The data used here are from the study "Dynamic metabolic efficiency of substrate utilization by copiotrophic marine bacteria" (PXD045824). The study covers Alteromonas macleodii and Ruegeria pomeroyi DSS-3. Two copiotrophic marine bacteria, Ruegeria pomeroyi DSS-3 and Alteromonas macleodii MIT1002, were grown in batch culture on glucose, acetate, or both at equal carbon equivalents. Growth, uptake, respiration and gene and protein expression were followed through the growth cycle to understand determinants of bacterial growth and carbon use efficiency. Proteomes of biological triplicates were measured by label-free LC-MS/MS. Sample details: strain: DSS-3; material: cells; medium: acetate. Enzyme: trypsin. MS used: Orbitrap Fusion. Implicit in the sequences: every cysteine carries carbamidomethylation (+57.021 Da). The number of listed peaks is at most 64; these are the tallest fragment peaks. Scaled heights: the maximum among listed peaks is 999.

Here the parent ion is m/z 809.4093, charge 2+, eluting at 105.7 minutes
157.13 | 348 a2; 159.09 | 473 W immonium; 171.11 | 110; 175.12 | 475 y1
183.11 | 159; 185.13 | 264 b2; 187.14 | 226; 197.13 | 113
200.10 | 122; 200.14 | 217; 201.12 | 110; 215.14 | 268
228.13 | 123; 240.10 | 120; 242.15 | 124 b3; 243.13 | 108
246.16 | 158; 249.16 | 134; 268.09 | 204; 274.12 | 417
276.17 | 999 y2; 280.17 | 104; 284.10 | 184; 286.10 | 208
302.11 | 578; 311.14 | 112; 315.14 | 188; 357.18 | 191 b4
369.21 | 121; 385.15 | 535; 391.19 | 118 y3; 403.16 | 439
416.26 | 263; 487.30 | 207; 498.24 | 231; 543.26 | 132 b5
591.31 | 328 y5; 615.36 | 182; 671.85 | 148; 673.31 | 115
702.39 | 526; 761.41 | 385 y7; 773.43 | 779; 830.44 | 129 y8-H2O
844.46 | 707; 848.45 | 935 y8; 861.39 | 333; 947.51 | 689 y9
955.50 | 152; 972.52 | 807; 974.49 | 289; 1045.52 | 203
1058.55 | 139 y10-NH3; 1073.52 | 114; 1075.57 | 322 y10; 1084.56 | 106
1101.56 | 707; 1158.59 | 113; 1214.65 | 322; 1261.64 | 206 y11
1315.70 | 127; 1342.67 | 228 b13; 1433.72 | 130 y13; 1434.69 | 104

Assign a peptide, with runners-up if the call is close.
ALGDWQVSGISIDTR (prob. 90%)
Probable co-eluting peptide: DWTLEQAASQAGLAR, 2+, precursor 808.90. Ions: y2 246.16, b2 302.11, b3 403.16, y4 416.26, y5 487.30, y6 615.36, y7 702.39, y8 773.43, y9 844.46, y10 972.52, y11 1101.56, y12 1214.65, y13 1315.70